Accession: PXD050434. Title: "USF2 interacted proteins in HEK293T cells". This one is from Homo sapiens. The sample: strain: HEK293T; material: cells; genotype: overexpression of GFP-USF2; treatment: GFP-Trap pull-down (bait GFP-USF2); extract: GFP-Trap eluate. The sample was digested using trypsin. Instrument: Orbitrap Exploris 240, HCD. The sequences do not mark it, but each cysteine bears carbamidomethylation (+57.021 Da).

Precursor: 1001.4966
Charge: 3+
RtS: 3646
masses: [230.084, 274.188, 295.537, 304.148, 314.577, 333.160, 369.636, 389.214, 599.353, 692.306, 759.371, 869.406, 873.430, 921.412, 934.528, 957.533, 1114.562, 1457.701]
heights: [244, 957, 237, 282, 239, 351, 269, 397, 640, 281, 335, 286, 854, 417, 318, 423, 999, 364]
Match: FANPDFTQPISEVVDEVIQNCPIDVR [fairly confident, 90%]
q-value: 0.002
Termini: one end was not made by the enzyme
Peaks accounted for: 1114.562 [y9], 274.188 [y2], 873.430 [y7], 599.353 [y5], 921.412 [b8], 389.214 [y3], 1457.701 [y12], 333.160 [b3], 759.371 [y6], 692.306 [b6]